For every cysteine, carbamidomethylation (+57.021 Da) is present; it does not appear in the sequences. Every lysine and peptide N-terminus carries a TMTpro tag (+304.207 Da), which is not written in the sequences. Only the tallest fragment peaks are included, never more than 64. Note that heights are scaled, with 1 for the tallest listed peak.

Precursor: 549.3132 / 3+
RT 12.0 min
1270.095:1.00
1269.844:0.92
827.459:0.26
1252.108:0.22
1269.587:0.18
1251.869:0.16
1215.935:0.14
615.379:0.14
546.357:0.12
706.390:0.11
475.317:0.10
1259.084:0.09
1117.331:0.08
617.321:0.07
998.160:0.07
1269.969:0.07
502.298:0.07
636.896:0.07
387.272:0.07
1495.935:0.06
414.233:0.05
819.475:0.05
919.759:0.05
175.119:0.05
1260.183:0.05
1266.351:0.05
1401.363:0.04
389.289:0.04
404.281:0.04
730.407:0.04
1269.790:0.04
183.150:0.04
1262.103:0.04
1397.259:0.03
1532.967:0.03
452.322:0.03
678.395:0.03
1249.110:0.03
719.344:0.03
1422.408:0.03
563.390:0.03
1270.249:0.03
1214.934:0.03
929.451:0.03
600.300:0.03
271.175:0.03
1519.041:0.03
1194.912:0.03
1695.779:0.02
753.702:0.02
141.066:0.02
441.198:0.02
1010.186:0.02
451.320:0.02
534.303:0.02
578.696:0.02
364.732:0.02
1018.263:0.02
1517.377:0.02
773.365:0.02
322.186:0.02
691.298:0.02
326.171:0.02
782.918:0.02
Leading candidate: VAACLPIDDVLR - 99%
Calculated mass: 1644.9194 Da; Precursor mass error: -1.0 ppm; Explained intensity: 22%; Bond coverage: 10 of 11; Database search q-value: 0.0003; Organism: Homo sapiens
Peaks accounted for:
1270.095:1.00 n/a
1269.844:0.92 n/a
827.459:0.26 y7
1252.108:0.22 n/a
1269.587:0.18 n/a
1251.869:0.16 n/a
1215.935:0.14 n/a
615.379:0.14 n/a
546.357:0.12 b3
706.390:0.11 b4
475.317:0.10 b2
1259.084:0.09 n/a
1117.331:0.08 n/a
617.321:0.07 y5
998.160:0.07 n/a
1269.969:0.07 n/a
502.298:0.07 y4
636.896:0.07 n/a
387.272:0.07 y3
1495.935:0.06 n/a
414.233:0.05 y7 2+
819.475:0.05 b5
919.759:0.05 n/a
175.119:0.05 y1
1260.183:0.05 n/a
1266.351:0.05 n/a
1401.363:0.04 n/a
389.289:0.04 n/a
404.281:0.04 b1
730.407:0.04 y6
1269.790:0.04 n/a
183.150:0.04 n/a
1262.103:0.04 n/a
1397.259:0.03 n/a
1532.967:0.03 n/a
452.322:0.03 n/a
678.395:0.03 a4
1249.110:0.03 n/a
719.344:0.03 n/a
1422.408:0.03 n/a
563.390:0.03 n/a
1270.249:0.03 n/a
1214.934:0.03 n/a
929.451:0.03 n/a
600.300:0.03 y5-NH3
271.175:0.03 y2-NH3
1519.041:0.03 n/a
1194.912:0.03 n/a
1695.779:0.02 n/a
753.702:0.02 n/a
141.066:0.02 n/a
441.198:0.02 internal PIDD
1010.186:0.02 n/a
451.320:0.02 n/a
534.303:0.02 n/a
578.696:0.02 n/a
364.732:0.02 n/a
1018.263:0.02 n/a
1517.377:0.02 n/a
773.365:0.02 n/a
322.186:0.02 n/a
691.298:0.02 n/a
326.171:0.02 internal PID
782.918:0.02 n/a

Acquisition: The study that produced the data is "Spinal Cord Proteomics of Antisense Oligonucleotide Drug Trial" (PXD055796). The sample was obtained from Homo sapiens. The peptides come from proteins digested with trypsin. The instrument was Orbitrap Astral, and the fragmentation method was HCD.